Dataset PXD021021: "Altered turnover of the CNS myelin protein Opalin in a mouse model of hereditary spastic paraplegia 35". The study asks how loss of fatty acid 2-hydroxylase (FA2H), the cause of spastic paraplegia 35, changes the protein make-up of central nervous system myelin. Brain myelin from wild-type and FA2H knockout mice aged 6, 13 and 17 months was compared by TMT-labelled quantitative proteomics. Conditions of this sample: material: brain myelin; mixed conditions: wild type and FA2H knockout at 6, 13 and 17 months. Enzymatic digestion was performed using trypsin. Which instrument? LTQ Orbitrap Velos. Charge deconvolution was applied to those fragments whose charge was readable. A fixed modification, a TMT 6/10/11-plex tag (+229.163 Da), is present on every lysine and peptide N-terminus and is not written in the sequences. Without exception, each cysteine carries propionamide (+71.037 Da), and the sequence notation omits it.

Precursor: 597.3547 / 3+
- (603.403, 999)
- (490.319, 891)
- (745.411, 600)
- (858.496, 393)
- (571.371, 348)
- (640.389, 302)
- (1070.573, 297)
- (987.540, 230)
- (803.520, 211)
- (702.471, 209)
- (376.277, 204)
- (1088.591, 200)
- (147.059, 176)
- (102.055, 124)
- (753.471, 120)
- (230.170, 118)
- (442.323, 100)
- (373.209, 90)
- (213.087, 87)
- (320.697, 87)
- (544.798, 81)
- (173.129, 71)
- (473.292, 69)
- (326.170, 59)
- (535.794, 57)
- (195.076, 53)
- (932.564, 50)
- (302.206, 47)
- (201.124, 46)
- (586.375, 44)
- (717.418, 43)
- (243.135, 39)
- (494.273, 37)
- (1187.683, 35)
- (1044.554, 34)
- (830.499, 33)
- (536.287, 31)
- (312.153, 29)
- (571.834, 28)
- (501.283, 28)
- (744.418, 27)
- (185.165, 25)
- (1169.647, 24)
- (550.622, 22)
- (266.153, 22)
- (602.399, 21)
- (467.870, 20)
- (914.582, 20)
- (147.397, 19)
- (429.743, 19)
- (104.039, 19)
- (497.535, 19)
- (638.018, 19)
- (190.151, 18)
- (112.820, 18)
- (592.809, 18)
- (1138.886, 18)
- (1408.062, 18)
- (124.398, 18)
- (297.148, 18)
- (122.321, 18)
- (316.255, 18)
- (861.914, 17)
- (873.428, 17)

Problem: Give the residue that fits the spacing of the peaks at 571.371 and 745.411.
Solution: The gap equals 174.040 and corresponds to cysteine (C) with propionamide, which has a residue mass of 174.046.

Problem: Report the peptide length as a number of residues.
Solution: 11 residues long.

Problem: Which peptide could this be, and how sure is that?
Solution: LVECLETVLNK
Confidence: 0.99
Alternative assignments: none found

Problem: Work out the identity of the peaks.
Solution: 102.06 = imm. E, 173.13 = int TV-CO, 201.12 = int TV, 230.17 = intact tag, 243.14 = int LE, 302.21 = y3++, 376.28 = y1+, 442.32 = b2+, 473.29 = y2-NH3+, 490.32 = y2+, 571.37 = b3+, 586.38 = y3-NH3+, 603.40 = y3+, 702.47 = y4+, 717.42 = a4+, 745.41 = b4+, 803.52 = y5+, 830.50 = a5+, 858.50 = b5+, 932.56 = y6+, 987.54 = b6+, 1070.57 = b7-H2O+, 1088.59 = b7+, 1169.65 = b8-H2O+

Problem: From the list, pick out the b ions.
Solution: b2, b3, b4, b5, b6 and b7.

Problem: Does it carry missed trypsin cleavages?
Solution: No missed sites.

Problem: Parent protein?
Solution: AP-2 complex subunit alpha-1 (Ap2a1, P17426), residues 280 to 290.